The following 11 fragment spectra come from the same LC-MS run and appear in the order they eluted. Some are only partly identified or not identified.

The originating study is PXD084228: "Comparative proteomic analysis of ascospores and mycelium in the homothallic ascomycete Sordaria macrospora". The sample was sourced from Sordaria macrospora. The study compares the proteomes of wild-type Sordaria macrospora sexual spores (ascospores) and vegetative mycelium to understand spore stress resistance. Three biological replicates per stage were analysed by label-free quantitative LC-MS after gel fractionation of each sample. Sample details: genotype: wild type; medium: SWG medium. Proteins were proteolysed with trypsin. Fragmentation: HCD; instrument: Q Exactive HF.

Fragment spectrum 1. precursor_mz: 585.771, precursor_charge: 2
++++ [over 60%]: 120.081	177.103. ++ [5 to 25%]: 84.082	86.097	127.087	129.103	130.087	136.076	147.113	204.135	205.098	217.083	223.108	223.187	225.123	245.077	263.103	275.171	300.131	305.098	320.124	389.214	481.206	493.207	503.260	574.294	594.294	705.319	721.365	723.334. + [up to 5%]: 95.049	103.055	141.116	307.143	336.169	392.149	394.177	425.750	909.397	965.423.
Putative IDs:
1. GFDEFANNAGK with an M+1 precursor, probability 99%
Elemental formula: C51H72N14O18; Source protein: Uncharacterized protein (SMACR_01113, A0A8S8ZP34); Location: 13-23
Fragment ions: 120.081 is immonium F, 177.103 is a2, 84.082 is immonium K-NH3, 205.098 is b2, 245.077 is int(DE), 574.294 is y6, 320.124 is b3, 129.103 is y1-H2O, 275.171 is y3, 130.087 is y1-NH3, 147.113 is y1, 204.135 is y2, 721.365 is y7, 389.214 is y4, 503.260 is y5, 263.103 is int(FD), 217.083 is int(DE-CO), 300.131 is int(ANN), 965.423 is y9

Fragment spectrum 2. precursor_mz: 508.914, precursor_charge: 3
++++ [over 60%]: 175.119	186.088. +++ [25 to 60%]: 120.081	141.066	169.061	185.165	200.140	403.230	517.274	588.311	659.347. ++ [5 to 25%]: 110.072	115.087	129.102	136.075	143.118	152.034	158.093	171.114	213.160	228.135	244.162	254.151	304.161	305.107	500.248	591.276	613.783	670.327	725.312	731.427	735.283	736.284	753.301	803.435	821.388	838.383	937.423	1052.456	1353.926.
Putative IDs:
1. ANLSEESLAANVER with a sodium ion in place of a proton (+21.982 Da) (unlocalised), probability 90%
Source protein: 60S ribosomal protein L13 (SMACR_12601, A0A8S8ZXY5); Location: 102-115
Fragment ions: 186.088 is b2, 175.119 is y1, 588.311 is y5, 517.274 is y4, 169.061 is b2-NH3, 659.347 is y6, 403.230 is y3, 200.140 is int(NL-CO), 158.093 is a2, 304.161 is y2, 736.284 is b7-NH3, 613.783 is y11^2, 753.301 is b7, 670.327 is y12^2, 500.248 is y4-NH3, 735.283 is b7-H2O, 228.135 is int(NL), 937.423 is b9, 725.312 is a7

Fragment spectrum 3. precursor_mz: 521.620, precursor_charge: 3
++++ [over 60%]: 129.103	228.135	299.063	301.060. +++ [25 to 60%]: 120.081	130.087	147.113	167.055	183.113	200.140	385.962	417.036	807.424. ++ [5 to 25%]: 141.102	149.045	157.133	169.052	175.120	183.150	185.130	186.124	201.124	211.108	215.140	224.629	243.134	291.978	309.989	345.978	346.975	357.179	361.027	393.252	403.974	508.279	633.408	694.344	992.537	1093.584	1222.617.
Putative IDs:
1. INLETGKIE[Carbamidomethyl]DFVK, probability 70%
2. INLETGKIED[Carbamidomethyl]FVK, probability 5%
Fragment ions, assuming the first: 228.135 is b2, 129.103 is y1-H2O, 120.081 is immonium F, 147.113 is y1, 200.140 is a2, 130.087 is y1-NH3, 807.424 is y6, 1093.584 is y9, 694.344 is y5, 393.252 is y3, 211.108 is b2-NH3, 992.537 is y8, 508.279 is y4, 357.179 is int(NLE), 1222.617 is y10

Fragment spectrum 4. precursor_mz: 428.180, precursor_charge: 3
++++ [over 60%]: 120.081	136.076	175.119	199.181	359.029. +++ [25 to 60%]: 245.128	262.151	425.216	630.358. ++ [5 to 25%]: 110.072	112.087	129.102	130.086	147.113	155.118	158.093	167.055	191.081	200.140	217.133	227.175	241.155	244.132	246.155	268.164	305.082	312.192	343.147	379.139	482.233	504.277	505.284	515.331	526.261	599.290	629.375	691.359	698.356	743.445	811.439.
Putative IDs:
1. LLDDFDTYSR with a calcium ion in place of two protons (+37.947 Da); the site is not settled, probability 90%
Source protein: SHSP domain-containing protein (SMACR_05679, A0A8S8ZEY1); Location: 22-31
Fragment ions: 199.181 is a2, 175.119 is y1, 120.081 is immonium F, 136.076 is immonium Y, 425.216 is y3, 245.128 is y2-NH3, 262.151 is y2, 112.087 is immonium R-NH3, 526.261 is y4, 158.093 is y1-NH3, 227.175 is b2

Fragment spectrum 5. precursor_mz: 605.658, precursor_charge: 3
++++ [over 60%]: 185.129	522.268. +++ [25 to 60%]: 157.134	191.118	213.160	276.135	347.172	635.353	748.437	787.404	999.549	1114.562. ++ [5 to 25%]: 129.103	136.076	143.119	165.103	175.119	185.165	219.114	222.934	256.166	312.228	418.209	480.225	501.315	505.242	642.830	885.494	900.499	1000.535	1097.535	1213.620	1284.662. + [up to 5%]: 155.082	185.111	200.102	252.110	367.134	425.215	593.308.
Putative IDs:
1. LAAFQAVN[Deamidated]NHLLPSYR, probability 60%
2. LAAFQAVNN[Deamidated]HLLPSYR, probability 40%
Source protein: Ribose-5-phosphate isomerase (SMACR_12866, A0A8S8ZPQ9); Location: 125-140
Fragment ions, assuming the first: 522.268 is y4, 185.129 is b2, 157.134 is a2, 635.353 is y5, 1114.562 is y9, 748.437 is y6, 347.172 is int(AFQ), 276.135 is int(FQ), 191.118 is int(AF-CO), 256.166 is b3, 885.494 is y7, 175.119 is y1, 1284.662 is y11, 505.242 is y4-NH3, 219.114 is int(AF), 136.076 is immonium Y, 1097.535 is y9-NH3, 480.225 is int(N[Deamidated]NHL), 418.209 is int(AAFQ), 367.134 is int(N[Deamidated]NH), 425.215 is y3, 200.102 is int(QA), 252.110 is int(NH)

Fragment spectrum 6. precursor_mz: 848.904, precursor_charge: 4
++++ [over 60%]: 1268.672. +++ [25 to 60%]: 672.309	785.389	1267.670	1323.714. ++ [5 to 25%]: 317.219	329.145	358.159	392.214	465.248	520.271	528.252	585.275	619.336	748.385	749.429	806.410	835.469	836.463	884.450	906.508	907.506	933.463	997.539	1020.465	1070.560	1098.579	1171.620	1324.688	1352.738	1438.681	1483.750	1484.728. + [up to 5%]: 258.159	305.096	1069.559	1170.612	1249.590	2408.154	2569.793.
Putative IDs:
1. NERNASISSTSSTGSDRLM[Oxidation]GPASAVTEYPHPR with an M+1 precursor, probability 60%
2. KDIENQYETQITQIEHEVSSSGQEVQSSAK, probability 15%
Fragment ions, assuming the first: 785.389 is b7, 672.309 is b6, 1324.688 is y12, 1070.560 is y9 13C, 1020.465 is y19-NH3^2, 585.275 is b5, 1069.559 is y9

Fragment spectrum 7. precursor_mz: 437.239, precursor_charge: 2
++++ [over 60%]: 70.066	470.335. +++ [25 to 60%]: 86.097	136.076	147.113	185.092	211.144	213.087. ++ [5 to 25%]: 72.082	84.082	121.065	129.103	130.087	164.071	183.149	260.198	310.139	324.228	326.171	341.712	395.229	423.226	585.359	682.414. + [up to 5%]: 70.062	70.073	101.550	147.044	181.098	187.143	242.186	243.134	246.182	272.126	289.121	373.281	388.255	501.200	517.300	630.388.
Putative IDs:
1. [Formyl]-YPDPLIK, probability 90%
Elemental formula: C42H64N8O12; Source protein: 40S ribosomal protein S4 (SMACR_05267, A0A8S9A292); Location: 149-155
Fragment ions: 70.066 is immonium P, 470.335 is y4, 86.097 is immonium L/I, 136.076 is immonium Y, 213.087 is int(PD), 211.144 is int(PL), 147.113 is y1, 185.092 is int(PD-CO), 130.087 is y1-NH3, 164.071 is a1, 260.198 is y2, 326.171 is int(DPL), 423.226 is int(PDPL), 84.082 is immonium K-NH3, 129.103 is y1-H2O, 183.149 is int(PL-CO), 585.359 is y5, 324.228 is int(PLI), 341.712 is y6^2, 682.414 is y6, 310.139 is int(PDP), 373.281 is y3, 242.186 is y2-H2O, 501.200 is b4, 289.121 is b2

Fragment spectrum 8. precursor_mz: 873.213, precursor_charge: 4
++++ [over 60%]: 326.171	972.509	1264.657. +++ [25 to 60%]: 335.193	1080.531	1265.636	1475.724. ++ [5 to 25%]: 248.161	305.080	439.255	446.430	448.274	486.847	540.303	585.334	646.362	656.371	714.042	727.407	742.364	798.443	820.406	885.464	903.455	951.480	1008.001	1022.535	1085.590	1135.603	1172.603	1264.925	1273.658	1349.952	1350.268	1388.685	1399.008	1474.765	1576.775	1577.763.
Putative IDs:
1. ALPNLHSSTTLEPLPLDLTSDTSISSAAAHISTK with an M+1 precursor, probability 99%
Elemental formula: C151H250N40O54; Source protein: Uncharacterized protein (SMACR_04855, A0A8S8ZU79); Location: 58-91
Fragment ions: 326.171 is int(PLD), 1264.657 is b12, 972.509 is y10, 1475.724 is y15, 335.193 is y3, 885.464 is y9, 1085.590 is y11, 1273.658 is y13, 439.255 is int(LPLD), 727.407 is y7, 1474.765 is b14, 585.334 is y5, 1135.603 is b11, 1022.535 is b10, 1388.685 is y14, 656.371 is y6, 1008.001 is y20^2, 1576.775 is y16, 448.274 is y4, 903.455 is b9-H2O, 798.443 is y8, 540.303 is int(PLDLT), 248.161 is y2, 646.362 is b6

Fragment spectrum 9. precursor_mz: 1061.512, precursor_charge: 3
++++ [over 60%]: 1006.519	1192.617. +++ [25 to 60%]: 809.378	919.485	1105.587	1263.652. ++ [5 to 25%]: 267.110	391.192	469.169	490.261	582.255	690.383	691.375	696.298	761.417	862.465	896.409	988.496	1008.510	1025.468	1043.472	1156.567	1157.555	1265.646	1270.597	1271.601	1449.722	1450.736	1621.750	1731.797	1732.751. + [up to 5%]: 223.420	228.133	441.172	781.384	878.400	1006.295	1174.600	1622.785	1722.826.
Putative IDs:
1. SDEHINISFLNSTTGDWASVSGTASIVTDR with an M+2 precursor, probability 85%
2. SDEHINISFLN[Deamidated]STTGDWASVSGTASIVTDR with an M+1 precursor, probability 10%
Elemental formula: C135H210N38O51; Source protein: General stress protein FMN-binding split barrel domain-containing protein (SMACR_00802, A0A8S8ZZU6); Location: 145-174
Fragment ions, assuming the first: 1006.519 is y10, 1192.617 is y12, 919.485 is y9, 1263.652 is y13, 809.378 is b7, 1105.587 is y11, 469.169 is b4, 696.298 is b6, 761.417 is y7, 582.255 is b5, 391.192 is y3, 490.261 is y4, 690.383 is y6, 1156.567 is b10, 1731.797 is b16, 862.465 is y8, 1025.468 is b9-H2O, 1271.601 is b11 13C, 1270.597 is b11, 1043.472 is b9, 896.409 is b8, 267.110 is int(EH), 988.496 is y10-H2O, 1450.736 is y14 13C, 1449.722 is y14, 878.400 is b8-H2O, 228.133 is int(IN), 781.384 is a7, 1722.826 is y17, 441.172 is a4, 1174.600 is y12-H2O

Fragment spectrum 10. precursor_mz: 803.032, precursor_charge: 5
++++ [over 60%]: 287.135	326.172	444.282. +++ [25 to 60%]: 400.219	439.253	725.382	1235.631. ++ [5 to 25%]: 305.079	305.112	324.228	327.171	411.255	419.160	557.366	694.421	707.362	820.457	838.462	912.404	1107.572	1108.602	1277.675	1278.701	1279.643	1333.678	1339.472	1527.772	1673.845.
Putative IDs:
1. TGQLPIDIPLIVSNHPTFEPLAQSYGIEFHHLPVTK with an M+2 precursor, probability 65%
2. TGQLPIDIPLIVSN[Deamidated]HPTFEPLAQSYGIEFHHLPVTK with an M+1 precursor, probability 20%
3. TGQLPIDIPLIVSNHPTFEPLAQ[Deamidated]SYGIEFHHLPVTK with an M+1 precursor, probability 5%
Source protein: ACT domain-containing protein (SMACR_08524, A0A8S8ZFD9); Location: 112-147
Fragment ions, assuming the first: 287.135 is b3, 444.282 is y4, 326.172 is int(PID), 400.219 is b4, 439.253 is int(LPID), 725.382 is b7, 557.366 is y5, 838.462 is b8, 324.228 is int(LPI), 694.421 is y6, 820.457 is b8-H2O, 1527.772 is y13, 707.362 is b7-H2O

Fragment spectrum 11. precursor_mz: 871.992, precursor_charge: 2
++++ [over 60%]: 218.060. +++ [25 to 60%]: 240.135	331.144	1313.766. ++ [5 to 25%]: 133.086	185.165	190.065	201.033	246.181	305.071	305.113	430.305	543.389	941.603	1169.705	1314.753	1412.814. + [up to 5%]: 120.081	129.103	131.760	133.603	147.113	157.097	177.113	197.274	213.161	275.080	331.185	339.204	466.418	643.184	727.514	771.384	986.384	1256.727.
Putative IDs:
1. GC[Carbamidomethyl]IVGSDLS[Formyl]VLALAIVK, probability 85%
Elemental formula: C77H135N19O24S; Source protein: 40S ribosomal protein S6 (SMACR_06262, A0A8S8ZJN1); Location: 80-96
Fragment ions: 218.060 is b2, 331.144 is b3, 1313.766 is y13, 1412.814 is y14, 185.165 is int(IV-CO), 941.603 is y9, 543.389 is y5, 430.305 is y4, 246.181 is y2, 190.065 is a2, 1169.705 is y11, 129.103 is y1-H2O, 727.514 is y7, 213.161 is int(IV), 147.113 is y1, 1256.727 is y12, 157.097 is int(VG)